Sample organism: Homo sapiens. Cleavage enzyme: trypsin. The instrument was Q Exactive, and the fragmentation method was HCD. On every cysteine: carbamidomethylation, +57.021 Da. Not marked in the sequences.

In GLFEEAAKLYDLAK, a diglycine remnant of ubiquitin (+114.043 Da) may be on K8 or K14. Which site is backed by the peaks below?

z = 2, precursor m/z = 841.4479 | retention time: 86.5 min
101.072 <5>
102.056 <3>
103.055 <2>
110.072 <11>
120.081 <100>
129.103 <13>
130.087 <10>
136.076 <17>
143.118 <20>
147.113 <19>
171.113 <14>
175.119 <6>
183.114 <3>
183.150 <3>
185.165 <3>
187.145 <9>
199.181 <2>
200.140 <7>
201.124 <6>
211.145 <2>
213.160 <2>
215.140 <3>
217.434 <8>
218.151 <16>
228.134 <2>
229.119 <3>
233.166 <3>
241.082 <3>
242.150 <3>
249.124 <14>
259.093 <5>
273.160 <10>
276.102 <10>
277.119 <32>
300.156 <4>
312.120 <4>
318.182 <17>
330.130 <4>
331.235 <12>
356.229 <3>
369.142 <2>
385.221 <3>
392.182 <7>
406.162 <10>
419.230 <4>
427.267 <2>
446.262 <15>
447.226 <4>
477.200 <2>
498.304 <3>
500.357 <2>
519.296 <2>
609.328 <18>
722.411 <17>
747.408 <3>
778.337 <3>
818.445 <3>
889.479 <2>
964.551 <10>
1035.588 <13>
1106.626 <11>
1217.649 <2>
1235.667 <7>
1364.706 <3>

Position of the modification: K8. Written out: GLFEEAAK[GG]LYDLAK. The modification must be on K8, not on K14, to fit y1 at 147.113, y2 at 218.151 and y6 at 722.411.

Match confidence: 0.99
Interpreted peaks: y1 at 147.113; y2 at 218.151; y3 at 331.235; y4 at 446.262; y5 at 609.328; y6 at 722.411; y7 at 964.551; y8 at 1035.588; y9 at 1106.626; y10 at 1235.667; y11 at 1364.706; b2 at 171.113; b3 at 318.182; b4 at 447.226; y1-H2O at 129.103; y1-NH3 at 130.087; y2-H2O at 200.140; y2-NH3 at 201.124; y10-H2O at 1217.649; a2 at 143.118; a4 at 419.230; DL internal at 229.119; EE-H2O internal at 241.082; FE-CO internal at 249.124; EE internal at 259.093; FE internal at 277.119; DLA internal at 300.156; EEA-H2O internal at 312.120; EEA internal at 330.130; K[GG]L internal at 356.229; AAK[GG] internal at 385.221; LYD internal at 392.182; FEE internal at 406.162; AK[GG]L internal at 427.267; FEEA internal at 477.200; AAK[GG]L internal at 498.304; K[GG]LY internal at 519.296; imm(E) at 102.056; imm(F) at 120.081; imm(Y) at 136.076